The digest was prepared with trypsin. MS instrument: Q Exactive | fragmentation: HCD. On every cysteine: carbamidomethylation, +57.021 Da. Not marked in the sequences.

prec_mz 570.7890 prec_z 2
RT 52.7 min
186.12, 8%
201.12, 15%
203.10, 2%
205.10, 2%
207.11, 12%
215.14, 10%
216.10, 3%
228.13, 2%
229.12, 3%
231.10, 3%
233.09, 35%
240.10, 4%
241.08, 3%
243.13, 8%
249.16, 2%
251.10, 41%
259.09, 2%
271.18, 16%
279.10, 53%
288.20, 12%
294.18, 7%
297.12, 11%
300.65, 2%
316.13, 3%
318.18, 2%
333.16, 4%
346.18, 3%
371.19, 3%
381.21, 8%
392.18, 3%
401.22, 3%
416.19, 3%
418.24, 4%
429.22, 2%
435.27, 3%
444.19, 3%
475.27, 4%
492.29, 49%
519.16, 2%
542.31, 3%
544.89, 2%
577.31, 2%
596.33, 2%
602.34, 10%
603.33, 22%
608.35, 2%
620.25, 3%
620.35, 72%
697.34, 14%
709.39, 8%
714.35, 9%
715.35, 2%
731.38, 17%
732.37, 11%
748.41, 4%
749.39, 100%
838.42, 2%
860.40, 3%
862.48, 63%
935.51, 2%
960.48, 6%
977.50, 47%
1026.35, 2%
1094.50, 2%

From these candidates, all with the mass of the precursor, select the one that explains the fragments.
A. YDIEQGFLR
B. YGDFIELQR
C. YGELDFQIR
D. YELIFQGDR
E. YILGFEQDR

Pick A, YDIEQGFLR. Matched b and y ion counts: 9 for A, 1 for B, 2 for C, 1 for D and 1 for E.

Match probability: 99%
Identified fragments: {"288.20": "y2 +LR", "435.27": "y3 +F", "492.29": "y4 +G", "620.35": "y5 +Q", "749.39": "y6 +E", "862.48": "y7 +I", "977.50": "y8 +D", "279.10": "b2 +YD", "392.18": "b3 +I", "271.18": "y2-NH3", "418.24": "y3-NH3", "475.27": "y4-NH3", "603.33": "y5-NH3", "731.38": "y6-H2O", "732.37": "y6-NH3", "960.48": "y8-NH3", "251.10": "a2", "201.12": "int DI-CO", "205.10": "int GF", "215.14": "int IE-CO", "229.12": "int DI", "243.13": "int IE", "318.18": "int GFL", "333.16": "int QGF"}